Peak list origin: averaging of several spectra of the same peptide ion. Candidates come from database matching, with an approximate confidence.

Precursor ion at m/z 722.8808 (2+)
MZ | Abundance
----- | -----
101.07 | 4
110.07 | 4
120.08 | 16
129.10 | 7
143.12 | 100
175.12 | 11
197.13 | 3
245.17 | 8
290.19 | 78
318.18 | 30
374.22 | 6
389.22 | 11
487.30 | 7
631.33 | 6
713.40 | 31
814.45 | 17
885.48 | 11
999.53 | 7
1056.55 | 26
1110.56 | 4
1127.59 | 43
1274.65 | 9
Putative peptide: [Carbamidomethyl]-LFAGNATPELAQR [secure, 99%]
Modified residues: carbamidomethylation on the N-terminus
Molecular formula: C63H101N19O20
Calculated monoisotopic mass: 1443.7470 Da
Bonds covered: 10 of 12
Protein: Ribose-phosphate pyrophosphokinase (prs, P0A717)
Residues: 6-18
Protein's organism: Escherichia coli
Stretches of unproven order: P8-E9, A11-Q12
Ions assigned: 143.12 [a1]; 290.19 [a2]; 1127.59 [y11]; 713.40 [y6]; 318.18 [b2]; 1056.55 [y10]; 814.45 [y7]; 120.08 [immonium F]; 885.48 [y8]; 389.22 [b3]; 175.12 [y1]; 1274.65 [y12]; 999.53 [y9]; 487.30 [y4]; 631.33 [b6]; 374.22 [y3]; 101.07 [immonium Q]; 1110.56 [y11-NH3]

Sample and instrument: The analysed material came from Escherichia coli. The method of fragmentation was HCD.